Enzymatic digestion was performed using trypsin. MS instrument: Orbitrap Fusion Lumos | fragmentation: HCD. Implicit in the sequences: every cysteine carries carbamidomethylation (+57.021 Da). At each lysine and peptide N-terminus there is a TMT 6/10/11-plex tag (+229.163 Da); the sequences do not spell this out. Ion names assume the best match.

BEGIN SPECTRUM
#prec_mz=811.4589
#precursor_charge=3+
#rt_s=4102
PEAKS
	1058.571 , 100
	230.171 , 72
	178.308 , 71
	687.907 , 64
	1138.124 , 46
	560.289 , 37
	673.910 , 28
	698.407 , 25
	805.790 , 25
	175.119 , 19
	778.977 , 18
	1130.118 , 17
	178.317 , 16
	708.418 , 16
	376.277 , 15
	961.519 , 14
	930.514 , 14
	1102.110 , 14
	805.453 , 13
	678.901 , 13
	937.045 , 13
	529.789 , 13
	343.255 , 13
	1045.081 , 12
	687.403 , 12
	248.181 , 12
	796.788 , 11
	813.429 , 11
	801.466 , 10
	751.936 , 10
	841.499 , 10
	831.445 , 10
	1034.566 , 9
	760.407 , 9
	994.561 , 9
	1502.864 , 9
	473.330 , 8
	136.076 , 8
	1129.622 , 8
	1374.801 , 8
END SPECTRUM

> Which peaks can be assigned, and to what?
175.12 = y1 | 230.17 = whole tag | 529.79 = y10++ | 560.29 = b3 | 678.90 = b9-H2O++ | 687.91 = b9++ | 708.42 = y11++ | 751.94 = y12++ | 760.41 = b5 | 801.47 = y13++ | 805.45 = precursor-H2O+++ | 805.79 = precursor-NH3+++ | 813.43 = b6-H2O | 831.45 = b6 | 841.50 = b12++ | 930.51 = b7 | 937.05 = y16++ | 961.52 = y9 | 994.56 = y17++ | 1045.08 = y18++ | 1058.57 = y10 | 1129.62 = b18++ | 1130.12 = b18++ isotope | 1374.80 = b9 | 1502.86 = y12

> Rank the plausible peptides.
NTDISAVSKPPLTMSSVAR
Certainty: very strong

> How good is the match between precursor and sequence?
m/z calculated: 811.4576. Resulting error: +1.6 ppm.

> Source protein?
Vesicle-associated protein 4-1 (PVA41, Q1ECE0), residues 50 to 68; the same sequence is also encoded elsewhere (other genes: 1).

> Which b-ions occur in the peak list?
b3, b5, b6, b7, b9, b12 and b18.